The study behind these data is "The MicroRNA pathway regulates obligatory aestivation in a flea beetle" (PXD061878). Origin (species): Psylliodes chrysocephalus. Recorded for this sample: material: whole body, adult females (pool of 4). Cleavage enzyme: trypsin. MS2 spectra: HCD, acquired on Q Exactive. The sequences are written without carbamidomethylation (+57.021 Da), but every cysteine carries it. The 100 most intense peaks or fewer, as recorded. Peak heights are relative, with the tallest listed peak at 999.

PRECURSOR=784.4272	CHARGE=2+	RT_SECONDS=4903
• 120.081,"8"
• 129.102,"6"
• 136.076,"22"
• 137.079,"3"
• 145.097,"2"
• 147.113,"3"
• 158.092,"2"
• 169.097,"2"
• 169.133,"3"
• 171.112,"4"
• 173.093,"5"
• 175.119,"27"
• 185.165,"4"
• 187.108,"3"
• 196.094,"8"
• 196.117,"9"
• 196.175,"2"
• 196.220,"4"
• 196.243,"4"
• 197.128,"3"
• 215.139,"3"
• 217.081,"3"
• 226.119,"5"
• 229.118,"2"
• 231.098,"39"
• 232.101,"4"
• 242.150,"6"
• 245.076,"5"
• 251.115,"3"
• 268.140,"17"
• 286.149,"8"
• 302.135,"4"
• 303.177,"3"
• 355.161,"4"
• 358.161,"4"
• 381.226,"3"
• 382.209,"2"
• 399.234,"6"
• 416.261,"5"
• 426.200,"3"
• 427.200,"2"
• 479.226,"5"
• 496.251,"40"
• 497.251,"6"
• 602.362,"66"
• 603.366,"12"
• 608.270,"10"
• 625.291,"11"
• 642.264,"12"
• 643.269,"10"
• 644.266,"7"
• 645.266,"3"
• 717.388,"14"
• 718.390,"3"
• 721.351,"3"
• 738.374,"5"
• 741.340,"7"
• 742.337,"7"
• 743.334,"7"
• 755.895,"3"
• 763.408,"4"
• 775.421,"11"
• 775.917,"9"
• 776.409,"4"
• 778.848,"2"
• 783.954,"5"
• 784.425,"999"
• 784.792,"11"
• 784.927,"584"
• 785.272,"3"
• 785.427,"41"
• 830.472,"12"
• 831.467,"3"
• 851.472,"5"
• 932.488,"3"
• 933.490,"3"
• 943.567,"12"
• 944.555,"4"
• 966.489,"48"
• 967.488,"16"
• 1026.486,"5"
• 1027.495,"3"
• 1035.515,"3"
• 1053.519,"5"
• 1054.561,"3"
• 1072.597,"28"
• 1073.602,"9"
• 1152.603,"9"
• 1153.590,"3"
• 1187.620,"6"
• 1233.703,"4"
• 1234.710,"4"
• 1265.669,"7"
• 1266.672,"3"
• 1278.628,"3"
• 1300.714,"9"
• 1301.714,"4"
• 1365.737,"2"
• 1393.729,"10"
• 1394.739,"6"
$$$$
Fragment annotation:
175.12	y1 +R
303.18	y2 +Q
416.26	y3 +L
602.36	y5 +SV
717.39	y6 +D
830.47	y7 +I
943.57	y8 +L
1072.60	y9 +E
1187.62	y10 +D
1300.71	y11 +I
268.14	b2 +[-17.0265]-QR
381.23	b3 +I
496.25	b4 +D
625.29	b5 +E
738.37	b6 +L
966.49	b8 +ID
1053.52	b9 +S
1265.67	b11 +VL
1393.73	b12 +Q
158.09	y1-NH3
286.15	y2-NH3
399.23	y3-NH3
251.12	b2-NH3
479.23	b4-NH3
608.27	b5-NH3
721.35	b6-NH3
1035.52	b9-H2O
1365.74	a12
775.42	prec-H2O++
784.43	prec++
169.10	internal SV-H2O
187.11	internal SV
217.08	internal DE-CO
229.12	internal ID
242.15	internal LQ
245.08	internal DE
302.14	internal DSV
358.16	internal IDE
497.25	b4 isotope
603.37	y5 isotope
718.39	y6 isotope
775.92	prec-H2O++ isotope
784.93	prec++ isotope
785.43	prec++ 2nd isotope
967.49	b8 isotope
1073.60	y9 isotope
1266.67	b11 isotope
1301.71	y11 isotope
1394.74	b12 isotope
Top candidate: [-17.0265]-QRIDELIDSVLQR
Assignment confidence: very high
Formula: C67H114N20O23
Calculated monoisotopic mass: 1566.8366 Da
Matched intensity: 88%
Backbone bonds with an ion: 11 of 12
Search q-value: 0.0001
Protein match: K Homology domain-containing protein (PSYICH_LOCUS3491, A0A9P0CEI0)
Species: Psylliodes chrysocephalus
Observed mass: 1566.840 Da
Order taken from the database: Q1-R2